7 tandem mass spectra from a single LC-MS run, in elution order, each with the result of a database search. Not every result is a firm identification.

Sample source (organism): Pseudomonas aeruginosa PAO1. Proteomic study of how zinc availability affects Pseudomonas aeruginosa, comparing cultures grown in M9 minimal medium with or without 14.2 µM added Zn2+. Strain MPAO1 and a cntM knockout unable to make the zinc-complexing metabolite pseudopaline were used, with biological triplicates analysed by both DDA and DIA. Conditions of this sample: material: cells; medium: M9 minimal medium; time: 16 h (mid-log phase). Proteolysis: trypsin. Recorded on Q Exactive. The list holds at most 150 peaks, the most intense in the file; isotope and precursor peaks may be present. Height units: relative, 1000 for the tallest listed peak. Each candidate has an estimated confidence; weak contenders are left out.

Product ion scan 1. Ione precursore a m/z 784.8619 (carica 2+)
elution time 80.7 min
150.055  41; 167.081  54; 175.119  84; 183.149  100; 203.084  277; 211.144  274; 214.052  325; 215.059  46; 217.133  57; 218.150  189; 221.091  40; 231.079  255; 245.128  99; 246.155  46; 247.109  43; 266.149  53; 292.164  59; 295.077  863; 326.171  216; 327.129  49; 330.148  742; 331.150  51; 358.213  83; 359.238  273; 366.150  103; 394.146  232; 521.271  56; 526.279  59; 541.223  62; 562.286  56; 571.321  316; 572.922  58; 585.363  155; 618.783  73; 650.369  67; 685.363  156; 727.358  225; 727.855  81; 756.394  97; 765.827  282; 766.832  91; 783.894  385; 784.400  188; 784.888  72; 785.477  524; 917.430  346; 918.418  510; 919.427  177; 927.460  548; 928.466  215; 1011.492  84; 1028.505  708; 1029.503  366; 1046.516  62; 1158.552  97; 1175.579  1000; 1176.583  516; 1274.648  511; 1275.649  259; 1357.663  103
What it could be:
1. M(ox)M(ox)VFTGNANPDLAR (99%)
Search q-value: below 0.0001 | Residues whose order the peaks leave open: G6-N7, P10-D11
Assigned peaks: 175.119 -> y1, 231.079 -> b2-CH4SO, 246.155 -> y2, 247.109 -> internal M(ox)V, 295.077 -> b2, 326.171 -> internal PDL, 327.129 -> internal NPD, 330.148 -> b3-CH4SO, 331.150 -> b3-CH4SO 13C, 359.238 -> y3, 366.150 -> a3, 394.146 -> b3, 541.223 -> b4, 571.321 -> y5, 685.363 -> y6, 756.394 -> y7, 927.460 -> y9, 928.466 -> y9 13C, 1011.492 -> y10-NH3, 1028.505 -> y10, 1029.503 -> y10 13C, 1158.552 -> y11-NH3, 1175.579 -> y11, 1176.583 -> y11 13C, 1274.648 -> y12, 1275.649 -> y12 13C

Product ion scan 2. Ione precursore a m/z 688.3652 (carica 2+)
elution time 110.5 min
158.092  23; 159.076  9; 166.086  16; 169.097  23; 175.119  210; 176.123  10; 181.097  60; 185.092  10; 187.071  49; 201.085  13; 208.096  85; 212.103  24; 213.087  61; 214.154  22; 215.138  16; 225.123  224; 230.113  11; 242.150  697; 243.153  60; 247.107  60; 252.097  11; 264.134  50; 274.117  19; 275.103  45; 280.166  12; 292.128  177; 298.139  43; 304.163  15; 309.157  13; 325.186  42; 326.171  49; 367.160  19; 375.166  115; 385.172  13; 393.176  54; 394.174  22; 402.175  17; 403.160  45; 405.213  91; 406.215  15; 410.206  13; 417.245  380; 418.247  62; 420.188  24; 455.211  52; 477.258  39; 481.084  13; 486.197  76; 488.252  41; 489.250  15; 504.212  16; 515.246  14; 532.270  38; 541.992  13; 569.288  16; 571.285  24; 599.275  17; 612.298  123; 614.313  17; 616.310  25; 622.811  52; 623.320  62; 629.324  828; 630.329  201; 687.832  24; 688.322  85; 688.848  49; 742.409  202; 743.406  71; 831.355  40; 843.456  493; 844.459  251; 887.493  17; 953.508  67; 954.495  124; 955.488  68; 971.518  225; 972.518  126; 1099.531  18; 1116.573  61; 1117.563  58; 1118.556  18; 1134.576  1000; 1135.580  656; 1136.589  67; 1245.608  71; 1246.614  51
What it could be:
1. IQYQTIPDLER (99%)
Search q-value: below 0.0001 | Residues whose order the peaks leave open: I1-Q2
Assigned peaks: 158.092 -> y1-NH3, 175.119 -> y1, 176.123 -> y1 13C, 185.092 -> internal PD-CO, 212.103 -> internal QT-H2O, 213.087 -> internal PD, 214.154 -> a2, 215.138 -> internal TI, 225.123 -> b2-NH3, 230.113 -> internal QT, 242.150 -> b2, 243.153 -> b2 13C, 264.134 -> internal QY-CO, 292.128 -> internal QY, 304.163 -> y2, 326.171 -> internal IPD, 375.166 -> internal YQT-H2O, 393.176 -> internal YQT, 405.213 -> b3, 406.215 -> b3 13C, 417.245 -> y3, 418.247 -> y3 13C, 420.188 -> internal QYQ, 455.211 -> internal PDLE, 477.258 -> y8-H2O++, 515.246 -> y4-NH3, 532.270 -> y4, 612.298 -> y5-NH3, 616.310 -> b5-H2O, 622.811 -> y10-H2O++, 629.324 -> y5, 630.329 -> y5 13C, 742.409 -> y6, 743.406 -> y6 13C, 843.456 -> y7, 844.459 -> y7 13C, 953.508 -> y8-H2O, 954.495 -> y8-NH3, 971.518 -> y8, 972.518 -> y8 13C, 1116.573 -> y9-H2O, 1134.576 -> y9, 1135.580 -> y9 13C, 1136.589 -> y9 13C2, 1245.608 -> y10-NH3, 1246.614 -> y10-NH3 13C

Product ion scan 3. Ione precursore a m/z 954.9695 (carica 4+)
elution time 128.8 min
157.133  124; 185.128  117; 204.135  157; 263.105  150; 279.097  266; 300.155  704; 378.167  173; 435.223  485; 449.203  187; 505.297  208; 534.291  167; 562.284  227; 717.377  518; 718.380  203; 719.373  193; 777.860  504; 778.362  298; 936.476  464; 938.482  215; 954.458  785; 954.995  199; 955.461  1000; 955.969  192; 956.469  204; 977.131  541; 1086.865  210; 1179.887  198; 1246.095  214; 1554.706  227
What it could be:
1. LADYVVDIGPGAGVHGGQVVAEGTPDQVM(ox)NHPDSLTGK (60%)
Assigned peaks: 157.133 -> a2, 185.128 -> b2, 204.135 -> y2, 279.097 -> internal DY, 300.155 -> b3, 378.167 -> internal DYV, 449.203 -> internal ADYV, 505.297 -> y5, 534.291 -> a5, 562.284 -> b5, 717.377 -> y7, 718.380 -> y7 13C, 777.860 -> y14++, 778.362 -> y14++ 13C, 1554.706 -> y14

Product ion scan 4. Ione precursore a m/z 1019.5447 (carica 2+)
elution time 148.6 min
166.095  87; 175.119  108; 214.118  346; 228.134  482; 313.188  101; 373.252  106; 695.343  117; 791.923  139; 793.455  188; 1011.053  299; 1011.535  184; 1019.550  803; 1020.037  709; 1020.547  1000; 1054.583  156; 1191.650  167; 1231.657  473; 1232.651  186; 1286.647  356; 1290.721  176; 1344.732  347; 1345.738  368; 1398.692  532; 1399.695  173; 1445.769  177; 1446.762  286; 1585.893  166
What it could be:
1. VQVEHTITEEITGIDVVR (90%)
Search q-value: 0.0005 | Residues whose order the peaks leave open: V1-Q2, V3-E4, T8-D15
Assigned peaks: 175.119 -> y1, 228.134 -> b2, 373.252 -> y3, 791.923 -> y14++, 1231.657 -> y11, 1232.651 -> y11 13C, 1344.732 -> y12, 1345.738 -> y12 13C, 1445.769 -> y13, 1446.762 -> y13 13C

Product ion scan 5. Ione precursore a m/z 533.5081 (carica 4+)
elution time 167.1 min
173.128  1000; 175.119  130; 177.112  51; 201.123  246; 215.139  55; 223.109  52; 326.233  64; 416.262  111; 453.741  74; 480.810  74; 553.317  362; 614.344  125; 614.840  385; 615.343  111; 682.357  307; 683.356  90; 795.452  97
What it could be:
1. SLEDHFDISYELEHQIR (90%)
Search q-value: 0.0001 | Residues whose order the peaks leave open: S1-L2, E3-E11, Q15-I16
Assigned peaks: 173.128 -> a2, 175.119 -> y1, 201.123 -> b2, 416.262 -> y3, 453.741 -> y7-H2O++, 553.317 -> y4, 682.357 -> y5, 683.356 -> y5 13C, 795.452 -> y6

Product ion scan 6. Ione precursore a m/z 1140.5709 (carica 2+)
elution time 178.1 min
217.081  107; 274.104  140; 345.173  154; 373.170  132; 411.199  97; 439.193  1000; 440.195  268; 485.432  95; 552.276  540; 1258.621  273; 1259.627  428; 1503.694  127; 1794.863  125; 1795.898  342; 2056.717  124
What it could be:
1. (pyro)-QGGNVLLLDEPSNDLDVETLR (60%)
Assigned peaks: 411.199 -> a5, 439.193 -> b5, 440.195 -> b5 13C, 552.276 -> b6, 1258.621 -> y11

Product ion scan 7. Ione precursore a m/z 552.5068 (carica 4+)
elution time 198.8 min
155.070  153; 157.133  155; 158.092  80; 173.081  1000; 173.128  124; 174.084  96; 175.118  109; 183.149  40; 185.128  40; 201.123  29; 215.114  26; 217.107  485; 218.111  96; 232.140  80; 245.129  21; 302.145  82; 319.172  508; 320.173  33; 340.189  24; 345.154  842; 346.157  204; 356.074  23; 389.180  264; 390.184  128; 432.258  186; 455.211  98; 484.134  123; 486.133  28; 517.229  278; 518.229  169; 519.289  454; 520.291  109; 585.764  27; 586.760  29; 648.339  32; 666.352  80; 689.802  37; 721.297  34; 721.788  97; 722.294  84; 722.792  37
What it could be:
1. AIHYEC(cam)PMGIEYHSISSGR (85%)
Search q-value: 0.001 | Residues whose order the peaks leave open: A1-I2, H3-I10, E11-S14, I15-S16
Assigned peaks: 157.133 -> a2, 158.092 -> y1-NH3, 175.118 -> y1, 185.128 -> b2, 215.114 -> y2-NH3, 232.140 -> y2, 302.145 -> y3-NH3, 319.172 -> y3, 320.173 -> y3 13C, 389.180 -> y4-NH3, 390.184 -> y4-NH3 13C, 519.289 -> y5, 520.291 -> y5 13C, 586.760 -> b10++